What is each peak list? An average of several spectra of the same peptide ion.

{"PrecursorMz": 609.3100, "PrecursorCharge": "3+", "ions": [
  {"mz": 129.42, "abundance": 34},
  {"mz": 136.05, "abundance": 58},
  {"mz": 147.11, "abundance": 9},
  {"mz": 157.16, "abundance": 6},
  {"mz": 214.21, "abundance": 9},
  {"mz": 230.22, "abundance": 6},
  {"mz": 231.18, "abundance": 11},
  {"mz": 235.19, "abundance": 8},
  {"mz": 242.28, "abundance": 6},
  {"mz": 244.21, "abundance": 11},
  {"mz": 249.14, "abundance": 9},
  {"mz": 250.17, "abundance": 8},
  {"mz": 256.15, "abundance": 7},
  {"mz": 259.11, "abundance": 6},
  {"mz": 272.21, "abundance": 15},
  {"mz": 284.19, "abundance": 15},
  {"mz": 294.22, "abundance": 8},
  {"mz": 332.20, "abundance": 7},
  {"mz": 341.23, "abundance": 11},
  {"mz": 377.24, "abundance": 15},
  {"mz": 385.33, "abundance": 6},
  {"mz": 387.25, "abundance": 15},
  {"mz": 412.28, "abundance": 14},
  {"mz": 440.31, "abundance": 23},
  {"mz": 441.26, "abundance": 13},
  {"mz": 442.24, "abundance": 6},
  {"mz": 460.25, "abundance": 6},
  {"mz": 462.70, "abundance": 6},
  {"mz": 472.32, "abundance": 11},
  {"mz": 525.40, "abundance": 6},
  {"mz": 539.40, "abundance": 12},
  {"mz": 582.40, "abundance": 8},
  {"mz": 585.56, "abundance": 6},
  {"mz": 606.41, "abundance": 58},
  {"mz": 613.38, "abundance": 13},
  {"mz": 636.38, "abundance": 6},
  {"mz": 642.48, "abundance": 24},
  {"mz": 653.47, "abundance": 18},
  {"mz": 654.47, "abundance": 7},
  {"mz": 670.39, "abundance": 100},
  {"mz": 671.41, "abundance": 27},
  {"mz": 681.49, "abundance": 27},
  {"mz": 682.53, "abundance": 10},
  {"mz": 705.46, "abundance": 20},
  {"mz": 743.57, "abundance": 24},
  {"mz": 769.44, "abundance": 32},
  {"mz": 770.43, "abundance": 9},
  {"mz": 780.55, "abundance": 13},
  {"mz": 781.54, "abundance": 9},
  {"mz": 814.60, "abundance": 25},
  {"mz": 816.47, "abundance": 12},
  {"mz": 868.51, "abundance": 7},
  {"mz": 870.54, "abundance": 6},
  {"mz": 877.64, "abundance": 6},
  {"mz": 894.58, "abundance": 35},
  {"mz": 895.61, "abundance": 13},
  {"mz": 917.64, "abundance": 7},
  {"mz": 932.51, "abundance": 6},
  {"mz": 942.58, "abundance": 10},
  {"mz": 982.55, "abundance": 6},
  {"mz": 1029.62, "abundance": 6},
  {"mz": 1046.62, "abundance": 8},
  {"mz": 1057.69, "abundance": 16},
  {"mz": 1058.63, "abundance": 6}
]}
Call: KIPADGVVNYVGGDM(+15.99)FK (99%)
Mods: oxidation on M15 | Theoretical neutral mass: 1824.9080 Da | Bonds covered: 12 of 16 | Order taken from the database: K1-I2, P3-D5, G13-D14
Labelled peaks: y1 +K 147.11, y2 +F 294.22, y3 +M(+15.99) 441.26, y5 +GD 613.38, y6 +G 670.39, y7 +V 769.44, y7^2 385.33, y8 +Y 932.51, y9 +N 1046.62, b2 +KI 242.28, b5 +PAD 525.40, b6 +G 582.40, b7 +V 681.49, b7^2 341.23, b8 +V 780.55, b9 +N 894.58, b10 +Y 1057.69, y4-NH3 539.40, y12-H2O^2 642.48, b9-NH3 877.64, a2 214.21, a7 653.47, immonium Y 136.05, y6 13C 671.41, b7 13C 682.53, y7 13C 770.43, b9 13C 895.61, b10 13C 1058.63

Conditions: Taxon: Zea mays. The spectra were recorded with HCD fragmentation. Fragments were measured at unit resolution, so match them within 0.5 m/z.